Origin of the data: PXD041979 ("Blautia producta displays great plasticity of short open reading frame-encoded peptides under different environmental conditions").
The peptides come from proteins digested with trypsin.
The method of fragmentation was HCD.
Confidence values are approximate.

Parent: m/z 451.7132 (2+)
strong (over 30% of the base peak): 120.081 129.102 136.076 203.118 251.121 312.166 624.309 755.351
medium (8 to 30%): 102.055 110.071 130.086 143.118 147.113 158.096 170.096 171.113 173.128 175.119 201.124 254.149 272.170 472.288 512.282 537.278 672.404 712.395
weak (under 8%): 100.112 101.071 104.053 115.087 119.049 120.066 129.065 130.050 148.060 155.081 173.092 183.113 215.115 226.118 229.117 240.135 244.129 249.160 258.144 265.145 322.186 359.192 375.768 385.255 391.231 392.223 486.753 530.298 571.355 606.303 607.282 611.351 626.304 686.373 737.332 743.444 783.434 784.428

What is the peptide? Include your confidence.
FMSNTFR
Confidence: 99%

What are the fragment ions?
104.053 = imm. M, 120.081 = imm. F, 175.119 = y1, 251.121 = a2, 322.186 = y2, 537.278 = y4, 606.303 = y5-H2O, 607.282 = y5-NH3, 624.309 = y5, 737.332 = y6-H2O, 755.351 = y6

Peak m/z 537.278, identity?
That peak, m/z 537.278, is y4: the last 4 residues (NTFR), charge 1+.

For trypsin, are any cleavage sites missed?
None were missed.

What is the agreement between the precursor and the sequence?
Theoretical m/z 451.7131; mass error +0.2 ppm.